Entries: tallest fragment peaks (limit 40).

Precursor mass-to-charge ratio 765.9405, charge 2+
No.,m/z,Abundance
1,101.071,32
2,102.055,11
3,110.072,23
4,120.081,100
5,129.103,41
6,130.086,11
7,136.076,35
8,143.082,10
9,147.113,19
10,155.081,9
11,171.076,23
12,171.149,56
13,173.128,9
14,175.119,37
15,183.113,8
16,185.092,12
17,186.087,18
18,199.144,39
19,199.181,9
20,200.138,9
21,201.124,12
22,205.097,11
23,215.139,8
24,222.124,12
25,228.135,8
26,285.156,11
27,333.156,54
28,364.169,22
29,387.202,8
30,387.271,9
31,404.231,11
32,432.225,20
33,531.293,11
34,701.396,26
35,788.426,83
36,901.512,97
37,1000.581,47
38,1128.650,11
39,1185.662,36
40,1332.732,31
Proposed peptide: VVFGQVISGQELVR
Est. probability: 0.99
Mods: none | Theoretical neutral mass: 1529.8566 Da | Precursor mass error: +6.4 ppm | Explained intensity: 76% | Cleavages seen: 9 of 13 | Taxon: Drosophila melanogaster | Specificity: one end was not made by the enzyme | Order taken from the database: G9-E11, L12-V13
Fragment matches: imm. Q at 101.07, imm. E at 102.06, imm. F at 120.08, a2 at 171.15, int. IS-CO at 173.13, y1 at 175.12, int. IS-H2O at 183.11, int. GQ at 186.09, b2 at 199.14, int. QV-CO at 200.14, int. IS at 201.12, int. FG at 205.10, int. QV at 228.14, int. GQV at 285.16, int. FGQ at 333.16, y3 at 387.27, int. VFGQ at 432.23, b5 at 531.29, y6 at 701.40, y7 at 788.43, y8 at 901.51, y9 at 1000.58, y10 at 1128.65, y11 at 1185.66, y12 at 1332.73

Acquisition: The sample was obtained from Drosophila melanogaster. Recorded for this sample: strain: w1118; material: ovary; genotype: wild type (control); time: 3-5 days old; treatment: Nxf3 immunoprecipitation; extract: anti-Nxf3 immunoprecipitate, on-bead trypsin digest. Proteins were cut into peptides with trypsin. Mass spectrometer Q Exactive HF, fragmentation HCD.